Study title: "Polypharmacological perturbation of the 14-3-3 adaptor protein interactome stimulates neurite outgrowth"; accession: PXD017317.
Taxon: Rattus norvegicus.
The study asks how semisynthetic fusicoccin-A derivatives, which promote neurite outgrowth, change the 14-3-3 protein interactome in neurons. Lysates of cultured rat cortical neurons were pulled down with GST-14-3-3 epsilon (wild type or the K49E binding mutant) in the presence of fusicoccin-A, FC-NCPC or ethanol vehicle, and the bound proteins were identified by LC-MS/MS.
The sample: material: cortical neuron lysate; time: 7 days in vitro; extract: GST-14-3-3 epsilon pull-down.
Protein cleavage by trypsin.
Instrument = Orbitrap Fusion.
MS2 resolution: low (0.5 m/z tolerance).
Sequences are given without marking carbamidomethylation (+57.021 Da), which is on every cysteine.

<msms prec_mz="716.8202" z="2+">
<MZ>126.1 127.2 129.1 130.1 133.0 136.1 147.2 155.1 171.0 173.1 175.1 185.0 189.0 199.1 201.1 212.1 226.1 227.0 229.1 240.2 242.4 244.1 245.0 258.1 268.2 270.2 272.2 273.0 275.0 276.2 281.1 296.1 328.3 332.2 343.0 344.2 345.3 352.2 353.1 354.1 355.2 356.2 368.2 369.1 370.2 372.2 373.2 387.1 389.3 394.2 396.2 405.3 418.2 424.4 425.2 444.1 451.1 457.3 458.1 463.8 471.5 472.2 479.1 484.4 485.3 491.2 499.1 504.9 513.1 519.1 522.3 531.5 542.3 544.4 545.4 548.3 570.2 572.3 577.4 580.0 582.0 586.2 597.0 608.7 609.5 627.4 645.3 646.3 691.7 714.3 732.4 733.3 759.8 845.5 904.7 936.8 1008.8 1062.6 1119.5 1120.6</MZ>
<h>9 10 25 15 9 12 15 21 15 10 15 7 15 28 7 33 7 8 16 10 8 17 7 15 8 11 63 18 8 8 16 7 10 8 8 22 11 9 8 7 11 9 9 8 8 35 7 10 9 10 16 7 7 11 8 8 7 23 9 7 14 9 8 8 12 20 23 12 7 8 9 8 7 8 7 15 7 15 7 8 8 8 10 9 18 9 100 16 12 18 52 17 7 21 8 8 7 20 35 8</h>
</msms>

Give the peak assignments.
147.2 y1, 276.2 y2, 491.2 y4, 548.3 y5, 645.3 y6, 732.4 y7, 845.5 y8, 1062.6 y10, 1119.5 y11, 129.1 y1-H2O, 627.4 y6-H2O, 199.1 b2-H2O, 296.1 b3-H2O, 570.2 b6-H2O, 646.3 y6 isotope, 733.3 y7 isotope, 1120.6 y11 isotope

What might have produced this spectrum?
ESPGGCISPGSQEK
Match probability: 99%

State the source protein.
Microtubule-associated protein 9 (Map9, D3ZAG3), residues 250 to 263 (other genes whose proteins hold it: 1).

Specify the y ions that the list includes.
y1, y2, y4, y5, y6, y7, y8, y10 and y11.

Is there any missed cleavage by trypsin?
The peptide contains none.